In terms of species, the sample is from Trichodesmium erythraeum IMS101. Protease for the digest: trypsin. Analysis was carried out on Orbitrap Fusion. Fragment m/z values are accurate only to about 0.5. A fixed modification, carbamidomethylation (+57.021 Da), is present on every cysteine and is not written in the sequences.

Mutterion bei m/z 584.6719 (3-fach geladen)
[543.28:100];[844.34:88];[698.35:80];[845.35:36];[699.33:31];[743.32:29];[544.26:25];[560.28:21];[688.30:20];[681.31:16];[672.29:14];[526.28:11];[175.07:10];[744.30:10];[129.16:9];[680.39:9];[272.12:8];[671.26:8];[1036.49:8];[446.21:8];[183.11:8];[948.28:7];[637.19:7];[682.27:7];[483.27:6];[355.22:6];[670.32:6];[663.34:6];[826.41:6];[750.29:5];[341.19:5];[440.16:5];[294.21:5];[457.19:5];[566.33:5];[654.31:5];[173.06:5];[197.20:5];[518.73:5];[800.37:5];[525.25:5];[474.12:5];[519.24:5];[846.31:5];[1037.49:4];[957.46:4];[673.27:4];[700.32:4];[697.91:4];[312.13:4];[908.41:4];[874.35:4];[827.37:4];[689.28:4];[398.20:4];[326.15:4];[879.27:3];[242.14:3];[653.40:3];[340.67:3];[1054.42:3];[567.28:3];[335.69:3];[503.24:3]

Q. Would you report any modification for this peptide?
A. No modifications to list.

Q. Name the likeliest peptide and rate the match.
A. KIIGATNPLTAEPGTIR (confidence 99%)

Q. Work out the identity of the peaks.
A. y5 (543.28), y8 (844.34), b7 (698.35), y8 isotope (845.35), y7 (743.32), y5 isotope (544.26), b7-NH3 (681.31), y6 (672.29), y5-NH3 (526.28), y1 (175.07), y7 isotope (744.30), b7-H2O (680.39), y5++ (272.12), y13++ (671.26), y10-H2O (1036.49), y4 (446.21), b5 (483.27), b3 (355.22), y8-H2O (826.41), b6-H2O (566.33), y5-H2O (525.25), y9 (957.46), y6 isotope (673.27), b9 (908.41), b8++ (398.20), b2 (242.14)

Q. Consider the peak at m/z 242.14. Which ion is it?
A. m/z 242.14 is b2: the first 2 residues (KI), charge 1+.

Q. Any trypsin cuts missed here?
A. 1 left uncut: after K1.

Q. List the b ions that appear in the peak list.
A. b2, b3, b5, b7, b8 and b9.

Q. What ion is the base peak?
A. Assignment for m/z 543.28: y5, i.e. the last 5 residues (PGTIR), charge 1+.